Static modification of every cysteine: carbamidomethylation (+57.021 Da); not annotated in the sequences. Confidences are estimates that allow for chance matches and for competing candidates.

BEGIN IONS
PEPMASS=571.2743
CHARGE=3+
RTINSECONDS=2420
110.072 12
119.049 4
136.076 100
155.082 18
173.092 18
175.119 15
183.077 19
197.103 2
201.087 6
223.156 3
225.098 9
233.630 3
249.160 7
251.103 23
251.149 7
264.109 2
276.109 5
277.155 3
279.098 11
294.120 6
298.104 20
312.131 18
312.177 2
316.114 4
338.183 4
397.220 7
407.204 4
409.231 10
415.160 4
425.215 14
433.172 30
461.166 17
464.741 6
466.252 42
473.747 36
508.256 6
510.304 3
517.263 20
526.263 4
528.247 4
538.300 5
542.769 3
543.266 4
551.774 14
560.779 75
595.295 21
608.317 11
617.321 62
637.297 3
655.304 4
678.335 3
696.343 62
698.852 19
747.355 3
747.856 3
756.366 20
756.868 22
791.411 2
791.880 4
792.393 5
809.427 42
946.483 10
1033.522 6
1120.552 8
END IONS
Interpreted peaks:
y1 +R: 175.119
y2 +H: 312.177
y3 +P: 409.231
y4 +G: 466.252
y4^2: 233.630
y5 +E: 595.295
y6 +T: 696.343
y7 +L: 809.427
y8 +H: 946.483
y8^2: 473.747
y9 +S: 1033.522
y9^2: 517.263
y10 +S: 1120.552
y10^2: 560.779
y11^2 +L: 617.321
y12^2 +Y: 698.852
y13^2 +D: 756.366
y14^2 +A: 791.880
b2 +EA: 201.087
b3 +D: 316.114
y6-H2O: 678.335
y7-H2O: 791.411
y7-NH3: 792.393
y8-H2O^2: 464.741
y9-H2O^2: 508.256
y10-H2O^2: 551.774
y11-H2O^2: 608.317
y13-H2O^2: 747.355
y13-NH3^2: 747.856
b2-H2O: 183.077
b3-H2O: 298.104
b4-H2O: 461.166
a2: 173.092
internal GP: 155.082
internal SH-CO: 197.103
internal HL-CO: 223.156
internal SH: 225.098
internal YL-CO: 249.160
internal DY-CO: 251.103
internal HL: 251.149
internal YL: 277.155
internal DY: 279.098
internal SSH-H2O: 294.120
internal SSH: 312.131
internal SHL: 338.183
internal LSSH: 425.215
imm H: 110.072
imm Y: 136.076
y13^2 13C: 756.868
Potential peptides:
1) EADYLSSHLTEGPHR	99%
Modifications: none | Chemical formula: C73H110N22O26 | Monoisotopic mass: 1710.7962 Da | Mass error: +2.9 ppm | Intensity explained: 91% | Backbone bonds with an ion: 14 of 14 | Protein's organism: Homo sapiens | Order taken from the database: none

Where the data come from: Source species: Homo sapiens. Tandem mass spectra were obtained by HCD.